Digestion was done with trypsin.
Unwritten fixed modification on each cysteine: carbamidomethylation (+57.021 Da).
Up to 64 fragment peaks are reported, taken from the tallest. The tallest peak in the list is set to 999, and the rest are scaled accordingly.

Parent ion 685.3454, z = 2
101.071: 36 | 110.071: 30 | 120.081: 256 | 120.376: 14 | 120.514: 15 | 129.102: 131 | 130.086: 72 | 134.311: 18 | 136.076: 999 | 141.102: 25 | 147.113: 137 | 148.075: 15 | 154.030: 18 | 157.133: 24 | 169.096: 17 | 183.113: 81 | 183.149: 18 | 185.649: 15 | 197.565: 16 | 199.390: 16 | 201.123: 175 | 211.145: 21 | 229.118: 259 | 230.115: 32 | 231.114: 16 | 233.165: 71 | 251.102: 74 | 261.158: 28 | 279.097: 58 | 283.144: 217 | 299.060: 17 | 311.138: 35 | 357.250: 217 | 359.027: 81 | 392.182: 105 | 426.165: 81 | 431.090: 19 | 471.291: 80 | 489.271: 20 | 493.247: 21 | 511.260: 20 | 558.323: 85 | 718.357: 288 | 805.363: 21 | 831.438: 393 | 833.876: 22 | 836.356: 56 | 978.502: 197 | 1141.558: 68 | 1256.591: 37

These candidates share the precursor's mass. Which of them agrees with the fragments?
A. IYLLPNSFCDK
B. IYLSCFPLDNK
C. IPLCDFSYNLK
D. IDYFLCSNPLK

Option D. In terms of matched b and y ions, the counts are 2 for A, 4 for B, 3 for C and 11 for D.

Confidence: 99%
Peak annotations: Imm-Y at 136.076 | y7 at 831.438 | y6 at 718.357 | b2 at 229.118 | Imm-F at 120.081 | internal-YF-CO at 283.144 | y3 at 357.250 | y8 at 978.502 | a2 at 201.123 | y1 at 147.113 | y1-H2O at 129.102 | b3 at 392.182 | y5 at 558.323 | internal-DYF at 426.165 | y4 at 471.291 | internal-DY-CO at 251.102 | y1-NH3 at 130.086 | internal-FL-CO at 233.165 | y9 at 1141.558 | internal-DY at 279.097 | y10 at 1256.591 | internal-YF at 311.138 | internal-FL at 261.158 | internal-PL at 211.145 | internal-PL-CO at 183.149